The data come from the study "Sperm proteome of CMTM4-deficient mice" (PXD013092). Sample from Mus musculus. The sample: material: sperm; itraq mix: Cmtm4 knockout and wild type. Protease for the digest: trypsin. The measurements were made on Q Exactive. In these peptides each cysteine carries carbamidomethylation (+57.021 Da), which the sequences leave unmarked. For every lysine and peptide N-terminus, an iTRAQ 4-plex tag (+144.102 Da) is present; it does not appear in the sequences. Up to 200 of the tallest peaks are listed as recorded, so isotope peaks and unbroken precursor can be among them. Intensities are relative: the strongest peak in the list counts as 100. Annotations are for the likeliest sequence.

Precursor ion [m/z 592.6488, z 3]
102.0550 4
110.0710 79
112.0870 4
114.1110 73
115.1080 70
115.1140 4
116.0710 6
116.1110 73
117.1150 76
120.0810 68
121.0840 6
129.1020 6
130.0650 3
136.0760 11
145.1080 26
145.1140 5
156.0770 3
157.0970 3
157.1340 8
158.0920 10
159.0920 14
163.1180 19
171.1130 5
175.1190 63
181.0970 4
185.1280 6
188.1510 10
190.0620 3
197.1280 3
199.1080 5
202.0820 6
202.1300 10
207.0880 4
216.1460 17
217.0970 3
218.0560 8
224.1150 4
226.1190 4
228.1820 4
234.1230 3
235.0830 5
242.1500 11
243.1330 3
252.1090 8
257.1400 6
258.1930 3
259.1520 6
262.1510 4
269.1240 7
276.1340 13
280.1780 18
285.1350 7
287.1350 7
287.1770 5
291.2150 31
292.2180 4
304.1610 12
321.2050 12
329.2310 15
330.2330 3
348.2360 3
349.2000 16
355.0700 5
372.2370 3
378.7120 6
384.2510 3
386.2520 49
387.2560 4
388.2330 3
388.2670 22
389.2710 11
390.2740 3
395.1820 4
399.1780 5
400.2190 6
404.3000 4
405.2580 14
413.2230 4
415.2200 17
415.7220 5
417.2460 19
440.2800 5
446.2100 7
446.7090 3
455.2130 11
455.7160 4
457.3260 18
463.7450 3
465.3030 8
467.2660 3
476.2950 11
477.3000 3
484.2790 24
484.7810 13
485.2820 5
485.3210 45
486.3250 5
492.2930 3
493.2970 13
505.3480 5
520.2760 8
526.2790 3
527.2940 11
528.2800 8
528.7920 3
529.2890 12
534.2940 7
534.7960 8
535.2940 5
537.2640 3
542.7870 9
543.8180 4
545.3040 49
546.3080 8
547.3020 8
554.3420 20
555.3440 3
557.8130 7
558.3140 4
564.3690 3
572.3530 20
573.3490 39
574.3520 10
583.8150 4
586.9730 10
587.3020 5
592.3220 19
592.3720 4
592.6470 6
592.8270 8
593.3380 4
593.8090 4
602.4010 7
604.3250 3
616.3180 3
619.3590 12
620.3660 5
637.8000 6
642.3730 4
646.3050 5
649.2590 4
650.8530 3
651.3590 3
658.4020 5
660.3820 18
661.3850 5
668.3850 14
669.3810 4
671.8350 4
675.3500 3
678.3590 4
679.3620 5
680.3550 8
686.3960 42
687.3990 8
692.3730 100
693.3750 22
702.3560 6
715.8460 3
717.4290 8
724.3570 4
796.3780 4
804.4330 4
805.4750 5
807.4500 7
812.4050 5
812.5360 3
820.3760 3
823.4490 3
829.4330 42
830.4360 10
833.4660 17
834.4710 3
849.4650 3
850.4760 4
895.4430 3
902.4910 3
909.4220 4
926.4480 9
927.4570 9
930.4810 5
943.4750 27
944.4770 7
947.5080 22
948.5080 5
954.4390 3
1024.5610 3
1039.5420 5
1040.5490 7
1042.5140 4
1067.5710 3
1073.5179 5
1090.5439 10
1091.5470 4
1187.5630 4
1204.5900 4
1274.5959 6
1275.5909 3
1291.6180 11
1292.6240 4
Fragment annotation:
- 102.0550: Imm-E
- 110.0710: Imm-H
- 112.0870: Imm-R-NH3
- 114.1110: tag reporter
- 115.1080: tag reporter
- 115.1140: tag reporter
- 116.1110: tag reporter
- 117.1150: tag reporter
- 120.0810: Imm-F
- 121.0840: Imm-F iso1
- 129.1020: int GV-CO
- 145.1080: cleaved tag
- 157.0970: int GV
- 158.0920: y(1)-NH3
- 171.1130: int LG
- 175.1190: y(1)
- 188.1510: a(1)
- 202.0820: int SN
- 216.1460: b(1)
- 224.1150: int NH-CO
- 242.1500: int QI
- 243.1330: int IE
- 252.1090: int NH
- 257.1400: int HF-CO
- 276.1340: int FQ
- 285.1350: int HF
- 287.1350: y(2)-NH3
- 304.1610: y(2)
- 329.2310: b(2)
- 330.2330: b(2) iso1
- 386.2520: b(3)
- 387.2560: b(3) iso1
- 399.1780: int FNH
- 400.2190: y(3)-NH3
- 415.2200: y(6) 2+
- 415.7220: y(6) 2+ iso1
- 417.2460: y(3)
- 457.3260: a(4)
- 485.3210: b(4)
- 486.3250: b(4) iso1
- 526.2790: int HFQI
- 527.2940: y(4)-H2O
- 528.2800: y(4)-NH3
- 537.2640: y(8)-NH3 2+
- 542.7870: b(9) 2+
- 545.3040: y(4)
- 546.3080: y(4) iso1
- 554.3420: b(5)-H2O
- 555.3440: b(5)-H2O iso1
- 572.3530: b(5)
- 586.9730: p-NH3 3+
- 587.3020: p-NH3 3+ iso1
- 592.6470: p 3+
- 616.3180: b(10) 2+
- 637.8000: y(10)-NH3 2+
- 658.4020: a(6)
- 668.3850: b(6)-H2O
- 671.8350: b(11)-NH3 2+
- 675.3500: y(5)-NH3
- 680.3550: b(11) 2+
- 686.3960: b(6)
- 687.3990: b(6) iso1
- 692.3730: y(5)
- 693.3750: y(5) iso1
- 715.8460: y(12)-NH3 2+
- 724.3570: y(12) 2+
- 805.4750: a(7)
- 812.4050: y(6)-NH3
- 829.4330: y(6)
- 830.4360: y(6) iso1
- 833.4660: b(7)
- 834.4710: b(7) iso1
- 926.4480: y(7)-NH3
- 927.4570: y(7)-NH3 iso1
- 930.4810: b(8)-NH3
- 943.4750: y(7)
- 944.4770: y(7) iso1
- 947.5080: b(8)
- 948.5080: b(8) iso1
- 1073.5179: y(8)-NH3
- 1090.5439: y(8)
- 1091.5470: y(8) iso1
- 1187.5630: y(9)-NH3
- 1204.5900: y(9)
- 1274.5959: y(10)-NH3
- 1275.5909: y(10)-NH3 iso1
- 1291.6180: y(10)
- 1292.6240: y(10) iso1
Call: ALGVSNFNHFQIER - 99%
Monoisotopic mass: 1774.9237 Da; Mass error: +0.5 ppm; Bonds covered: 13 of 13; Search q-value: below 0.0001; Measured neutral mass: 1774.925 Da; Order not fixed by the main ion series: none